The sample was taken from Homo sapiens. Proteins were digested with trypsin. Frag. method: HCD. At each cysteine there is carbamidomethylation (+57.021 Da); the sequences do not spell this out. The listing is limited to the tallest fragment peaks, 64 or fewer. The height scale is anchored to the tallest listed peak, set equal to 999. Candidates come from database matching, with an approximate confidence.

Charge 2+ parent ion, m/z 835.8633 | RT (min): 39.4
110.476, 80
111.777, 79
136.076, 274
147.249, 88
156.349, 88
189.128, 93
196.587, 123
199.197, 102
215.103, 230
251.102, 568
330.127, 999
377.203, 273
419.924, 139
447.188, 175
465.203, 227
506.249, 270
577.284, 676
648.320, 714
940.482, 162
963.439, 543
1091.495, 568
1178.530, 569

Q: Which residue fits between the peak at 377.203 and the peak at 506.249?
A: Between the peaks lies a gap of 129.046, matching glutamine (Q) with deamidation, for which the residue mass is 129.043.

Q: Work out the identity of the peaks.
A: 377.203: y3, 506.249: y4, 577.284: y5, 648.320: y6, 963.439: y8, 1091.495: y9, 1178.530: y10, 215.103: b2, 330.127: b3, 251.102: internal YS, 136.076: immonium Y

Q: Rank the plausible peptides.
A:
#1 VDDYSQEWAAQ(+0.98)TEK (prob. 99%)

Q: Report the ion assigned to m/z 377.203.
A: The annotation at m/z 377.203 is y3, which stands for the last 3 residues (TEK), charge 1+.

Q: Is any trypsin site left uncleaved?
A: Zero missed sites.